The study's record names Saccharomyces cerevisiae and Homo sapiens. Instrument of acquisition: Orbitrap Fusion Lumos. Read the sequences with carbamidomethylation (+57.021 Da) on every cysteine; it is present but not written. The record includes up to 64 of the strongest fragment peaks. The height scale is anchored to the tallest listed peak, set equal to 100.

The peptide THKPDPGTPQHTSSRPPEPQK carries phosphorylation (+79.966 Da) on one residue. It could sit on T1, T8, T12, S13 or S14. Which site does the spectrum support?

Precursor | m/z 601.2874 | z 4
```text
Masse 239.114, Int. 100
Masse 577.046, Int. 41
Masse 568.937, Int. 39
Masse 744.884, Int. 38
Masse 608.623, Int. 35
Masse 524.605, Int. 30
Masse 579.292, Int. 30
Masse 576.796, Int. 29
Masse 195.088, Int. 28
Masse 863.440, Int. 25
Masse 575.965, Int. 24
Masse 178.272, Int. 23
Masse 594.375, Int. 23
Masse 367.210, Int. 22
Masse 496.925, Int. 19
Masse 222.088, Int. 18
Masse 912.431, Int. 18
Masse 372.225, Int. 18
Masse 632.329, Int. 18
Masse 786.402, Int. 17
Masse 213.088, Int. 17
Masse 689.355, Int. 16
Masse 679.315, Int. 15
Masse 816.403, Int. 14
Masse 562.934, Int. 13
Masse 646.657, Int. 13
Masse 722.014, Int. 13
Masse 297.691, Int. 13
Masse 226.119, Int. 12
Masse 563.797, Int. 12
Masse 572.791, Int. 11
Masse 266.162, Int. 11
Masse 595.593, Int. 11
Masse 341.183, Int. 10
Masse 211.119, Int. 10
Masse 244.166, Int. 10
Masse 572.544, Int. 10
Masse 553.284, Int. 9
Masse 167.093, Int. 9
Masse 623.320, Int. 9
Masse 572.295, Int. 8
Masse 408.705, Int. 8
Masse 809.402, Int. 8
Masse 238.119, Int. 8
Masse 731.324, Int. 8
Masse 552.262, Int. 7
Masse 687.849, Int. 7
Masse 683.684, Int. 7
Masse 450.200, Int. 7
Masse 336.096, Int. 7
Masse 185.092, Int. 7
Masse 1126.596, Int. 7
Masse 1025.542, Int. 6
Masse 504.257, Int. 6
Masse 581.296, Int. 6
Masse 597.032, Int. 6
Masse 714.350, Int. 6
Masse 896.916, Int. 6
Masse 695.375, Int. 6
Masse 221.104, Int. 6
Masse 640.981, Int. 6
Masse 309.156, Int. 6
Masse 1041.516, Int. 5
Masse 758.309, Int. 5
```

The evidence from y13^3 at 496.925, y11^2 at 632.329 and y13^2 at 744.884 fits T8 and not T12. It is T8, and not S13, that fits y13^3 at 496.925, y11^2 at 632.329 and y13^2 at 744.884. Fits T8, not S14: y13^3 at 496.925, y11^2 at 632.329 and y13^2 at 744.884. With the modification at T8, the peptide reads THKPDPGT[Phospho]PQHTSSRPPEPQK.

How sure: confident, 99%
Identified fragments: 372.225 [y3], 695.375 [y6], 1025.542 [y9], 1126.596 [y10], 563.797 [y10^2], 632.329 [y11^2], 744.884 [y13^2], 496.925 [y13^3], 912.431 [y16^2], 608.623 [y16^3], 679.315 [y18^3], 722.014 [y19^3], 239.114 [b2], 367.210 [b3], 579.292 [b5], 226.119 [b6^3], 581.296 [y5-17], 623.320 [y11-18^2], 687.849 [y12-17^2], 786.402 [y14-98^2], 863.440 [y16-98^2], 221.104 [b2-18], 816.403 [b8-98], 408.705 [b8-98^2], 1041.516 [b10-98], 211.119 [a2], 576.796 [precursor-98^4], 597.032 [precursor-17^4], 185.092 [int PD-28], 213.088 [int PD], 266.162 [int HK], 336.096 [int PGT[Phospho]], 341.183 [int KPD], 577.046 [precursor-98^4+i]